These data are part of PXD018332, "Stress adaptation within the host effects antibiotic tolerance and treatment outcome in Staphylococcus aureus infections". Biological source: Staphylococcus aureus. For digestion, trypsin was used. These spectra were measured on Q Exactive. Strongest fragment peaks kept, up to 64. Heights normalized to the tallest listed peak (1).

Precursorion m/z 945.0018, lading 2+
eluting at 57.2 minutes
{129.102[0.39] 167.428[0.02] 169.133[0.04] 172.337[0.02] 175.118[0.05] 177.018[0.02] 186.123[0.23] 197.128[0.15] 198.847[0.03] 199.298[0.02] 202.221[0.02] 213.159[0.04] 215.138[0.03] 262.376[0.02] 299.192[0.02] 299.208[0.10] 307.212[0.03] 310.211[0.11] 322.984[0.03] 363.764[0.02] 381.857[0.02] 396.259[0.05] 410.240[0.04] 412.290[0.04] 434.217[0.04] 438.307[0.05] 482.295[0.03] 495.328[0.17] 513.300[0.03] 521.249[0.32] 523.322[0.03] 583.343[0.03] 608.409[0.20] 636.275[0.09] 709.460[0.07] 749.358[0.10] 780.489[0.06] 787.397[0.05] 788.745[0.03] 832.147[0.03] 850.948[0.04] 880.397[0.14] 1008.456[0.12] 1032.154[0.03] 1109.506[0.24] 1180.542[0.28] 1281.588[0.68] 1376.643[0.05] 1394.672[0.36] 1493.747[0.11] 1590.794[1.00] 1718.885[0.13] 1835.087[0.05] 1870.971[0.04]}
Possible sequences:
  LGKPVITATQMLDSMQR - 99%
Modifications: none | Molecular formula: C80H141N23O25S2 | Error: -1.1 ppm | Explained intensity: 82% | Taxon: Staphylococcus aureus | Precursor neutral mass: 1887.989 Da
Fragment matches: 1590.794: y14, 1281.588: y11, 1394.672: y12, 521.249: y4, 1180.542: y10, 1109.506: y9, 186.123: int. GK, 608.409: b6, 495.328: b5, 197.128: int. PV, 880.397: y7, 1718.885: y15, 1008.456: y8, 1493.747: y13, 310.211: int. PVI, 299.208: b3, 749.358: y6, 636.275: y5, 709.460: b7, 780.489: b8, 396.259: b4, 438.307: int. KPVI, 175.118: y1, 169.133: int. PV-CO, 213.159: int. VI, 434.217: y3, 850.948: y15-H2O^2, 583.343: int. PVITAT, 482.295: int. PVITA, 215.138: int. IT